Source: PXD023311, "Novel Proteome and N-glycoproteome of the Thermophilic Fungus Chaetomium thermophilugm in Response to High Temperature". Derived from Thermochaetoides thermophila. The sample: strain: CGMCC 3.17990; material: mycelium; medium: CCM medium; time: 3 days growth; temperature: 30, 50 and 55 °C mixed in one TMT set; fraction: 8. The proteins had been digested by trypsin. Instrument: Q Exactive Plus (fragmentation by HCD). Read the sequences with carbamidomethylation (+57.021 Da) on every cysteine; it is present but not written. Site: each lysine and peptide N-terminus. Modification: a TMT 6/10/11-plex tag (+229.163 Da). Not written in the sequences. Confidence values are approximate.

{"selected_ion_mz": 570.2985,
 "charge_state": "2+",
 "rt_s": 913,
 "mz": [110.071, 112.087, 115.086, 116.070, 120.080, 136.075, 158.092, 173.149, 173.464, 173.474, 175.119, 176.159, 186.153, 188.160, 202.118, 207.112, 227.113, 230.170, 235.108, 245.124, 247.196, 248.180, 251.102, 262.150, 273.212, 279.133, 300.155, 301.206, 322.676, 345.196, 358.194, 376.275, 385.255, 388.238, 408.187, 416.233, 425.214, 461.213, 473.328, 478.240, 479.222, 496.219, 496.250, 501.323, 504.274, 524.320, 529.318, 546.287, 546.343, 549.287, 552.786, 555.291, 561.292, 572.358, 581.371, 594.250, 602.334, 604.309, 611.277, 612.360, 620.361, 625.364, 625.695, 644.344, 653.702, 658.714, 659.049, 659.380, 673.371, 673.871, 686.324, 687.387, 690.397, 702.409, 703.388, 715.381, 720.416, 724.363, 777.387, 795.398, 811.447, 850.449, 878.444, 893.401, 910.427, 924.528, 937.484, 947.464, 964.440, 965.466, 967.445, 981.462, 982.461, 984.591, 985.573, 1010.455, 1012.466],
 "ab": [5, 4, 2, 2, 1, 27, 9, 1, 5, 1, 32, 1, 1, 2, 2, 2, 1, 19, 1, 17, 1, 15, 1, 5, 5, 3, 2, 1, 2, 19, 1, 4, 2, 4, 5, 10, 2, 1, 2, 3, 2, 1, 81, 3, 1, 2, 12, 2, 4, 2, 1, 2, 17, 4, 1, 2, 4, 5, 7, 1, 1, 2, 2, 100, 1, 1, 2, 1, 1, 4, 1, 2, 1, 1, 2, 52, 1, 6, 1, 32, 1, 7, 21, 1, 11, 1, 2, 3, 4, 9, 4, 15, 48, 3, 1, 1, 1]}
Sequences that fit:
1. DALDAYSR (99%)
Modified residues: only the fixed ones; Calculated mass: 1138.5821 Da; Error: +0.3 ppm; Intensity explained: 70%; Backbone bonds with an ion: 7 of 7; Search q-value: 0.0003; Residues whose order the peaks leave open: none
Fragment assignments: [(175.12, "y1"), (262.15, "y2"), (425.21, "y3"), (496.25, "y4"), (611.28, "y5"), (724.36, "y6"), (795.40, "y7"), (345.20, "b1"), (416.23, "b2"), (529.32, "b3"), (644.34, "b4"), (715.38, "b5"), (878.44, "b6"), (158.09, "y1-NH3"), (245.12, "y2-NH3"), (408.19, "y3-NH3"), (478.24, "y4-H2O"), (479.22, "y4-NH3"), (594.25, "y5-NH3"), (777.39, "y7-H2O"), (947.46, "b7-H2O"), (388.24, "a2"), (501.32, "a3"), (687.39, "a5"), (850.45, "a6"), (561.29, "precursor-H2O(2+)"), (207.11, "int. AY-CO"), (235.11, "int. AY"), (251.10, "int. YS"), (300.16, "int. ALD"), (112.09, "imm(R-NH3)"), (136.08, "imm(Y)"), (230.17, "whole tag")]